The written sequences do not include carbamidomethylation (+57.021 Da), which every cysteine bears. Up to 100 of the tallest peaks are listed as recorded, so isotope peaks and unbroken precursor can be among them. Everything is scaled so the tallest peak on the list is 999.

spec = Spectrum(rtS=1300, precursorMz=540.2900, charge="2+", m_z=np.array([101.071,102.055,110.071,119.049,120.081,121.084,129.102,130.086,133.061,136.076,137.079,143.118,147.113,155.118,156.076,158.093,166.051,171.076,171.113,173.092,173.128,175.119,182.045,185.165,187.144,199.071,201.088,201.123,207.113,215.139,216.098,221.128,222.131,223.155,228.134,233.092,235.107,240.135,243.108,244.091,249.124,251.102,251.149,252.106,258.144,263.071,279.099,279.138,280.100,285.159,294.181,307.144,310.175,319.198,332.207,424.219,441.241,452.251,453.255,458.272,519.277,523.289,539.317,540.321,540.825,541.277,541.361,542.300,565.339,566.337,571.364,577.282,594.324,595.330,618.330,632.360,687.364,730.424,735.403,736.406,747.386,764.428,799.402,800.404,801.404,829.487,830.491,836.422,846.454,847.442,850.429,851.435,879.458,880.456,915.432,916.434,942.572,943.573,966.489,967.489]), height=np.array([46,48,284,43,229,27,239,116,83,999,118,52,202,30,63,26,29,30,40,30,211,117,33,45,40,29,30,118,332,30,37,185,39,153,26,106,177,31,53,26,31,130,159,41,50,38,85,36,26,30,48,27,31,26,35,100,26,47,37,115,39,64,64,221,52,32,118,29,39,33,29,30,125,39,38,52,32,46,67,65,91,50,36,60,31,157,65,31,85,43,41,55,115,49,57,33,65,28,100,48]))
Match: LSN[Deamidated]GIAVNYK (99%)
Modified residues: deamidation on N3
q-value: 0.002
From protein: Stromal processing peptidase, chloroplastic (SPP, Q9FIH8)
Species: Arabidopsis thaliana
Observed mass: 1078.565 Da
Order taken from the database: G4-I5
Fragment assignments: 129.102 = y1-H2O, 130.086 = y1-NH3, 136.076 = Y immonium, 137.079 = Y immonium 13C, 147.113 = y1, 173.128 = a2, 201.123 = b2, 310.175 = y2, 424.219 = y3, 523.289 = y4, 594.324 = y5, 595.330 = y5 13C, 764.428 = y7, 879.458 = y8, 880.456 = y8 13C, 966.489 = y9, 967.489 = y9 13C

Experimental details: Source species: Arabidopsis thaliana. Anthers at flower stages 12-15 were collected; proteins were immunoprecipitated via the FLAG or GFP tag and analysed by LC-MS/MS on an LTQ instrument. Sample conditions: material: anthers; time: flower stage 12-15; genotype: QQS overexpression (35S:QQS-GFP); extract: anti-GFP immunoprecipitation. The peptides come from proteins digested with trypsin. Instrument: LTQ (fragmentation by HCD).